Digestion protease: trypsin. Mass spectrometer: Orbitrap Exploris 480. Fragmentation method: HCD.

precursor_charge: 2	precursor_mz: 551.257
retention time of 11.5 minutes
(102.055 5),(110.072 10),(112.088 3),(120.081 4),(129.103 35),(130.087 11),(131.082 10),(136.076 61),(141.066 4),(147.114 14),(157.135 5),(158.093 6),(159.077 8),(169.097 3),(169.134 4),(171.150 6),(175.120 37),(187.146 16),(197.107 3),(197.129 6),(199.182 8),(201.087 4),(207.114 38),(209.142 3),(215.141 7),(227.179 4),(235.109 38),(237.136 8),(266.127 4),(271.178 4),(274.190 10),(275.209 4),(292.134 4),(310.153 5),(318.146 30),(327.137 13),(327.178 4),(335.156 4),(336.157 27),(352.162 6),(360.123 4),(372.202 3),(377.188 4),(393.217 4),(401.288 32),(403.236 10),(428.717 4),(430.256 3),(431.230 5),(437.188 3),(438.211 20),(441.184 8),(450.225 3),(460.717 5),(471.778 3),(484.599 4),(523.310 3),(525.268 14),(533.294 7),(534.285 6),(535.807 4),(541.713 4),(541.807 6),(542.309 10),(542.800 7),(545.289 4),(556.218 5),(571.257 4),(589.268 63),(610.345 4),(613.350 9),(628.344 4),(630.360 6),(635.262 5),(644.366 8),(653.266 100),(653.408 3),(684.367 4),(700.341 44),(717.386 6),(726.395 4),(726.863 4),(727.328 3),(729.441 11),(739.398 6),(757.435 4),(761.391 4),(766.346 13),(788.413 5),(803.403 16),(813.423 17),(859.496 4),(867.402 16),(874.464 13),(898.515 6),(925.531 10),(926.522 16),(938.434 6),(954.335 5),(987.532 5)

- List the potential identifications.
  1. YATLPDM[Oxidation]M[Oxidation]K (secure)

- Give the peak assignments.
  129.103 → y1-H2O
130.087 → y1-NH3
136.076 → Y immonium
147.114 → y1
207.114 → a2
235.109 → b2
318.146 → b3-H2O
327.137 → y5 2+
336.157 → b3
360.123 → int(PDM[Oxidation])
377.188 → y3-CH4SO
431.230 → b4-H2O
441.184 → y3
460.717 → y8-H2O 2+
556.218 → y4
589.268 → y5-CH4SO
635.262 → y5-H2O
653.266 → y5
766.346 → y6
803.403 → y7-CH4SO
867.402 → y7
938.434 → y8
Looks chimeric with: SAGRVNDLIR (2+, m/z 550.81): b2 159.077, y1 175.120, b4 372.202, y3 401.288, y5 630.360, b7 700.341, b8 813.423